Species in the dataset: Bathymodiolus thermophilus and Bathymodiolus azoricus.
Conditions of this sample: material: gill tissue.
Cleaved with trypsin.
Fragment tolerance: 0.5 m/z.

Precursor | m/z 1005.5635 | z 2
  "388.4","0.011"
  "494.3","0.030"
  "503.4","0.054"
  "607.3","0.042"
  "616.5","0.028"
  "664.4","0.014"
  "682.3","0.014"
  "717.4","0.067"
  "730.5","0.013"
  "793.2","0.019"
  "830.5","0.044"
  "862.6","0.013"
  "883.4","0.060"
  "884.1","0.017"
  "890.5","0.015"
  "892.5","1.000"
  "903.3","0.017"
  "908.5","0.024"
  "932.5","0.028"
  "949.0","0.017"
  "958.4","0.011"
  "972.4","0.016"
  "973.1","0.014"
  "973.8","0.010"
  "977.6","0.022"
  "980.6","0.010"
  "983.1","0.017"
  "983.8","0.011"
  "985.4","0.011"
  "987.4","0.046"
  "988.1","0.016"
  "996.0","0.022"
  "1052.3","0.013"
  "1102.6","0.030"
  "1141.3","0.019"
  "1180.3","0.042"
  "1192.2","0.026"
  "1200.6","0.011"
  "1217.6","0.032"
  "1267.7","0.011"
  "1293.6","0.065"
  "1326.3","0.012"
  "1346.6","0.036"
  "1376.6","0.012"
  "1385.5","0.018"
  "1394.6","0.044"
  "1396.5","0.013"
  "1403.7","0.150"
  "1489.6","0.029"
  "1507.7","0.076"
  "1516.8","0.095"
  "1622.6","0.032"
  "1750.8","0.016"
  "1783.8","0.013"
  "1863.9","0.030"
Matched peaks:
494.3: b5
503.4: y4
607.3: b6
616.5: y5
717.4: y6
830.5: y7
883.4: y17-H2O 2+
892.5: y17 2+
908.5: b9
977.6: b10-H2O
1102.6: y10
1217.6: y11
1293.6: b13
1346.6: y12
1394.6: b14
1403.7: y13
1507.7: b15
1516.8: y14
1622.6: b16
1863.9: b18
Proposed peptide: ILPGIIGEDSGQLTLDQLK - confident, 99%
Mods: none | Intensity explained: 77% | Precursor neutral mass: 2009.112 Da | Order taken from the database: P3-I5, S10-Q12, Q17-L18